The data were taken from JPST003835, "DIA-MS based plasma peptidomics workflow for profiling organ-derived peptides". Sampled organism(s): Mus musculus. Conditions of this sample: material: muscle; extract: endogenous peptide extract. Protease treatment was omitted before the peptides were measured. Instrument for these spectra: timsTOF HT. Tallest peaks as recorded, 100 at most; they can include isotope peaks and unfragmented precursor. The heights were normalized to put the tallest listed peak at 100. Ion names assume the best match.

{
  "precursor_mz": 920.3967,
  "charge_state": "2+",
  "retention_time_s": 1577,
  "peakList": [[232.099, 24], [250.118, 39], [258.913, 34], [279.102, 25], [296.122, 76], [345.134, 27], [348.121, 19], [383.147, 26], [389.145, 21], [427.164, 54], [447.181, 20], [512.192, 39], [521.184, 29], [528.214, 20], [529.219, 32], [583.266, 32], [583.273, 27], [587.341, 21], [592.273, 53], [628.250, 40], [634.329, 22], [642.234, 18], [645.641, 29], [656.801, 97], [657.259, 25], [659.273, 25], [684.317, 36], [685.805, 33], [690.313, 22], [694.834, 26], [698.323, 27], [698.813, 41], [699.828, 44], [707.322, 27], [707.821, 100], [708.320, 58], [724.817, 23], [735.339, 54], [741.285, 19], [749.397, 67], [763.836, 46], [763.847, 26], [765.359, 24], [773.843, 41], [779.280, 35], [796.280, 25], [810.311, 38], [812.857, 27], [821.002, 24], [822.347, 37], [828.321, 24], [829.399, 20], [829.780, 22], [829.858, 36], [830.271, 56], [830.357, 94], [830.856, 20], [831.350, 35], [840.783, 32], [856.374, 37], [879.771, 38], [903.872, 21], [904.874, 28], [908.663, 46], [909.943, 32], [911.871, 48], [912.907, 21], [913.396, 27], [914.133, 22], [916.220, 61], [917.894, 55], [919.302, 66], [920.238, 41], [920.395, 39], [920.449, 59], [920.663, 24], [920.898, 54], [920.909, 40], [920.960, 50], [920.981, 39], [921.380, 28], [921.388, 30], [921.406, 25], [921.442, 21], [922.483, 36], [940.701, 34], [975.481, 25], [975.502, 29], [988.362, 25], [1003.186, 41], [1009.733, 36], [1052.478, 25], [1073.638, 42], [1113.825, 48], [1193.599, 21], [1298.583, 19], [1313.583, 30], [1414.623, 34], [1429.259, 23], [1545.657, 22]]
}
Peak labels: y2 296.12, y3 427.16, y4 528.21, y5 657.26, b7 749.40, b11(2+) 592.27, b12(2+) 656.80, b13(2+) 707.32, b15(2+) 829.86, y2-17 279.10, b11-18(2+) 583.27, b13-18(2+) 698.32, b13-17(2+) 698.81, b14-18(2+) 763.84, parent-17(2+) 911.87, parent(2+) 920.40, parent(2+) isotope 920.90
Peptide call: ASLRSAYDSTMETMNY
P(correct): 0.90
Mods: none
Calculated monoisotopic mass: 1838.7815 Da
Precursor mass error: -1.4 ppm
Share of listed intensity explained: 22%
Source protein: ATP-citrate synthase (Acly, Q91V92)